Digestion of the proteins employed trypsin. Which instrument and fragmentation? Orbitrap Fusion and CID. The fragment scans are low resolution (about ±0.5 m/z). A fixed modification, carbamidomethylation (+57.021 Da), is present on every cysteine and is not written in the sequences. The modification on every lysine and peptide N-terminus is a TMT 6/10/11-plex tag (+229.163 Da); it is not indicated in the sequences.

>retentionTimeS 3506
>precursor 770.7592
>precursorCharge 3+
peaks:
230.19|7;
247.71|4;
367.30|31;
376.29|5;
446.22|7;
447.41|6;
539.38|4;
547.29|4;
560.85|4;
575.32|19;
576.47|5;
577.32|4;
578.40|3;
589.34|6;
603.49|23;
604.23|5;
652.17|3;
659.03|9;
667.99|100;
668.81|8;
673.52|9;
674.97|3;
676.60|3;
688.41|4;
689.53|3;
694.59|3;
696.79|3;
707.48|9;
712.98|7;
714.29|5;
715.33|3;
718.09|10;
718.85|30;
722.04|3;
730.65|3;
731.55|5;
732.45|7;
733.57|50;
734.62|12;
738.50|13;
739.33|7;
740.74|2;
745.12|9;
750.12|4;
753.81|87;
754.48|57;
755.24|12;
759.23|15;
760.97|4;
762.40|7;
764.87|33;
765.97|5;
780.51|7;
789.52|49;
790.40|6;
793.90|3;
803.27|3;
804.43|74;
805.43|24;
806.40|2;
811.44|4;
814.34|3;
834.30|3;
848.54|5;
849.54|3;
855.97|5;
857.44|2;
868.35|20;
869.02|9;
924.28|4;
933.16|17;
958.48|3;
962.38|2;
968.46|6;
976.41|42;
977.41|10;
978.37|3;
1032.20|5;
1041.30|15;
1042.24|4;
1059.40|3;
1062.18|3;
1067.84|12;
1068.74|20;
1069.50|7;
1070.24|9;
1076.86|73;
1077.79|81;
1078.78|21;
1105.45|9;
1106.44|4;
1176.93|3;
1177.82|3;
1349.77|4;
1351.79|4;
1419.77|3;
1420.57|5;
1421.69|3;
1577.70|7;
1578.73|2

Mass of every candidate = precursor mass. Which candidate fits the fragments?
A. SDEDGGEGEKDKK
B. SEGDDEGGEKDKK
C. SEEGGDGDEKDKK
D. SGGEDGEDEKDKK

Answer: C

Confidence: 99%
Fragment ions: 367.30 = y2^2+ | 376.29 = y1 | 446.22 = b2 | 547.29 = a3 | 575.32 = b3 | 576.47 = b3 13C | 603.49 = y4^2+ | 667.99 = y5^2+ | 733.57 = y2 | 734.62 = y2 13C | 745.12 = y7-H2O^2+ | 753.81 = y7^2+ | 764.87 = p-H2O^3+ | 789.52 = b11^2+ | 804.43 = b6 | 805.43 = b6 13C | 848.54 = y3 | 868.35 = y10^2+ | 933.16 = y11^2+ | 976.41 = b8 | 977.41 = b8 13C | 1105.45 = b9 | 1106.44 = b9 13C | 1577.70 = b11 | 1578.73 = b11 13C